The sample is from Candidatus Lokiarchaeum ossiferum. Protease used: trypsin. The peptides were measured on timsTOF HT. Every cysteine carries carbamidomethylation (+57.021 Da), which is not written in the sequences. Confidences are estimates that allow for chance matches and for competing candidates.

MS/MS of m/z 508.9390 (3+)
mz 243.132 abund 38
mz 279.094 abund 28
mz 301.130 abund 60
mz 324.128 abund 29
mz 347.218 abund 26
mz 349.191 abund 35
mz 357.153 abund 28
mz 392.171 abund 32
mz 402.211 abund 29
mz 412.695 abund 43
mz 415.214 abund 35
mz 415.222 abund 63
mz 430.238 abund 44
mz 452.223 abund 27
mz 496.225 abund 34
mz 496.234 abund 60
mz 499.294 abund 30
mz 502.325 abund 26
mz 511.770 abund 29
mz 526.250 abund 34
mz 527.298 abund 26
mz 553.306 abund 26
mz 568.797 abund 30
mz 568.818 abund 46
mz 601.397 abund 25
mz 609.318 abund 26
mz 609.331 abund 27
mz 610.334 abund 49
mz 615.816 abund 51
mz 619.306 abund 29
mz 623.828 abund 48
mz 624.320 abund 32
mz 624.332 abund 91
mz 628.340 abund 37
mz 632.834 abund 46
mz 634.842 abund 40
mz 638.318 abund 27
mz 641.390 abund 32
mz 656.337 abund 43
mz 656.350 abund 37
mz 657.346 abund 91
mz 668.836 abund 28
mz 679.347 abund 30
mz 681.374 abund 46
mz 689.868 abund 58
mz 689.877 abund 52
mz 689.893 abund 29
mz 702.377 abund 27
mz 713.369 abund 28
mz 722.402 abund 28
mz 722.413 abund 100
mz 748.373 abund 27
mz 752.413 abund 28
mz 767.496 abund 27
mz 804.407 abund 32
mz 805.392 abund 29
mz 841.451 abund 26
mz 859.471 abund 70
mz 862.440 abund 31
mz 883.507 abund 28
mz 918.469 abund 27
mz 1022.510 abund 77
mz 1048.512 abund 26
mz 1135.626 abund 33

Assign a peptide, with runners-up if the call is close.
FLEIYHLIYDAK - 99%

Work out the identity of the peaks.
ion	m/z
b6^2	402.211
y7^2	430.238
y4	496.234
y8^2	511.770
int. IYHL	527.298
y5	609.318
y10-18^2	623.828
y10-17^2	624.320
y10^2	632.834
b11^2	689.868
y6	722.413
y7-18	841.451
y7	859.471
y9	1135.626

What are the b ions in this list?
b6 and b11.

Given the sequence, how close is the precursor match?
Compared with the calculated m/z (508.9414), the error amounts to -4.7 ppm.